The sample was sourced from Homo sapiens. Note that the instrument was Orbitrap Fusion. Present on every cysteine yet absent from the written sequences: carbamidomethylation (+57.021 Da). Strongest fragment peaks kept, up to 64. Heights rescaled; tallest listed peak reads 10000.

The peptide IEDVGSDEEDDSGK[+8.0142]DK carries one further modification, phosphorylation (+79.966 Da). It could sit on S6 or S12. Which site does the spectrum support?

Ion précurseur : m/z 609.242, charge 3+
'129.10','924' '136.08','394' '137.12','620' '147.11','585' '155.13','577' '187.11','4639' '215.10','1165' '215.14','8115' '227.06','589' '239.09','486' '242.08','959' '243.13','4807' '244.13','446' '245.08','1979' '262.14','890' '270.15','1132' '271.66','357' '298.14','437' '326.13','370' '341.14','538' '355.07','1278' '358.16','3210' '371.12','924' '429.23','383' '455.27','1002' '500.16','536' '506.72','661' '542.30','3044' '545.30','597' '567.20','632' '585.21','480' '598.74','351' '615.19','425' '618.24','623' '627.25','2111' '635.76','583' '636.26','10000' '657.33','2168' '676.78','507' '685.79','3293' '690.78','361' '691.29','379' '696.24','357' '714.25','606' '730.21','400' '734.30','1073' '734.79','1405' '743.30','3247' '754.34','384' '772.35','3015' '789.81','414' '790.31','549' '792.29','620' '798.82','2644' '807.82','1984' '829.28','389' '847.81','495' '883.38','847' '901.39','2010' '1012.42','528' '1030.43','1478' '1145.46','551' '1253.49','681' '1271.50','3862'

The modified residue is S6: IEDVGS[+79.9663]DEEDDSGK[+8.0142]DK. Placement on S6 fits y5 at 542.30, y6 at 657.33 and y7 at 772.35; placement on S12 does not.

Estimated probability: 0.99
Annotation:
147.11 y1
262.14 y2
455.27 y4
542.30 y5
271.66 y5^2
657.33 y6
772.35 y7
901.39 y8
1030.43 y9
1145.46 y10
792.29 y14^2
243.13 b2
358.16 b3
129.10 y1-18
754.34 y7-18
883.38 y8-18
1012.42 y9-18
506.72 y9-18^2
1271.50 y12-98
636.26 y12-98^2
685.79 y13-98^2
743.30 y14-98^2
807.82 y15-98^2
847.81 y15-18^2
215.14 a2
187.11 int DV-28
215.10 int DV
227.06 int ED-18
245.08 int ED
244.13 b2 M+1